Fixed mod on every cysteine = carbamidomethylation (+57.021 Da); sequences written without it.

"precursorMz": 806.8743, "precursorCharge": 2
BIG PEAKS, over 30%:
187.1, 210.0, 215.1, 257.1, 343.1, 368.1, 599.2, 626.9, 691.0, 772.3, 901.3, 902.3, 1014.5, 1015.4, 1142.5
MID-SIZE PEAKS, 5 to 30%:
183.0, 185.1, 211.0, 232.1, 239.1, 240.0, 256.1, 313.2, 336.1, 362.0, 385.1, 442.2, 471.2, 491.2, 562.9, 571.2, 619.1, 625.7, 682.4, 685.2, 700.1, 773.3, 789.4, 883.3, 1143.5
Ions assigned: 185.1 y1 +R[Label:13C(6)15N(4)], 313.2 y2 +Q, 442.2 y3 +E, 571.2 y4 +E, 685.2 y5 +N, 772.3 y6 +S, 901.3 y7 +E, 1014.5 y8 +I, 1142.5 y9 +Q, 700.1 y11^2+ +QQ, 215.1 b2 +DV, 343.1 b3 +Q, 471.2 b4 +Q, 599.2 b5 +Q, 883.3 y7-H2O, 562.9 y9-H2O^2+, 187.1 a2, 773.3 y6 iso1, 902.3 y7 iso1, 1015.4 y8 iso1, 1143.5 y9 iso1
Plausible peptides: {"DVQQQIESNEEQR[Label:13C(6)15N(4)]": "99%"}
Molecular formula: C57[13C]6H103N17[15N]4O28 | Theoretical neutral mass: 1611.7364 Da | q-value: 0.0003 | Measured neutral mass: 1611.734 Da | Residues the ladder does not order: D1-V2

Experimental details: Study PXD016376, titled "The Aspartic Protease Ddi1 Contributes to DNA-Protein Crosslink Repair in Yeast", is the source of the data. This one is from Saccharomyces cerevisiae. Recorded for this sample: material: chromatin fraction. Protease: trypsin. Spectra were acquired by HCD fragmentation; the instrument was Orbitrap Fusion. Fragment tolerance: 0.5 m/z.